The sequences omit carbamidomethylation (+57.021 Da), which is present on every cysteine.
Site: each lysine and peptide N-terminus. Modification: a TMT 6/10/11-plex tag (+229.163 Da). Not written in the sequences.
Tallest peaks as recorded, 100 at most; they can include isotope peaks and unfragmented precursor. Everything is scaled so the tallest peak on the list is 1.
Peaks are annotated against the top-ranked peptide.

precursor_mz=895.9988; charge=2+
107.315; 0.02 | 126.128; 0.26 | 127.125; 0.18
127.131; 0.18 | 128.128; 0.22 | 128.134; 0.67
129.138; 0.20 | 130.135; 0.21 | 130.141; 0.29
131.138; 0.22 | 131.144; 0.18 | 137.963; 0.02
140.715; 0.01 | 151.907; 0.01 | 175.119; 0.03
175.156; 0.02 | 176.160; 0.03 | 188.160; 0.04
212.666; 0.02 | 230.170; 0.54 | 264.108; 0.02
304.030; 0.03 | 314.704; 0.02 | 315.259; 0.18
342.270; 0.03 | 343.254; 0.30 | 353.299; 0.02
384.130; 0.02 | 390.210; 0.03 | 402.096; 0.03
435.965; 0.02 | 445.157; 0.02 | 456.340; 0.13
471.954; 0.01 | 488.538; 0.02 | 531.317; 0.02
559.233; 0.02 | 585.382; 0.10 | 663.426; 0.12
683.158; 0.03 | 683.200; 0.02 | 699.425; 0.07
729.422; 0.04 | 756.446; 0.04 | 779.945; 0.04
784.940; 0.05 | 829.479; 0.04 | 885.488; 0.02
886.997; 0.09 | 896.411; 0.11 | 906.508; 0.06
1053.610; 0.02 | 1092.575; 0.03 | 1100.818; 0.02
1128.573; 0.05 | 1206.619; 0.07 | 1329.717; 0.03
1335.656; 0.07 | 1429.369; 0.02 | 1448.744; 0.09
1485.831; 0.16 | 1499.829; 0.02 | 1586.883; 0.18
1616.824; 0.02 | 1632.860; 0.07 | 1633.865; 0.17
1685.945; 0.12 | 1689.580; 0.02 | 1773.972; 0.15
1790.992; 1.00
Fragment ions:
1790.992 → parent
128.134 → reporter
230.170 → tag ion
343.254 → b1
130.141 → reporter
126.128 → reporter
128.128 → reporter
131.138 → reporter
130.135 → reporter
129.138 → reporter
127.125 → reporter
131.144 → reporter
127.131 → reporter
1586.883 → b10
315.259 → a1
1485.831 → b9
456.340 → b2
1685.945 → b11
663.426 → y4
585.382 → b3
1448.744 → y11
886.997 → parent-H2O++
1335.656 → y10
1206.619 → y9
699.425 → b4
906.508 → y6
1128.573 → b8
784.940 → b10-H2O++
756.446 → b5
1092.575 → y8
885.488 → b6
Suggested sequence: IIENGENEKTVS
Est. probability: 99%
Close rivals: -
Formula: C71[13C]8H133N17[15N]2O27
Calculated monoisotopic mass: 1789.9827 Da
Backbone bonds with an ion: 10 of 11
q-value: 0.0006
Protein: Oligoribonuclease, mitochondrial (REXO2, Q9Y3B8)
Protein's organism: Homo sapiens
Precursor neutral mass: 1789.983 Da

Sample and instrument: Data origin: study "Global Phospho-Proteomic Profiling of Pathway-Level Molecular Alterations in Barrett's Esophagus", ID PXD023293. Sample origin: Homo sapiens. The sample: material: esophageal biopsy; multiplexed: Barrett's esophagus, paired adjacent normal and non-Barrett's control biopsies. Protein digestion was performed with trypsin. The instrument in this experiment was Q Exactive HF-X. These are deconvoluted peaks, so an ion of higher charge, the precursor included, can appear at its 1+ m/z.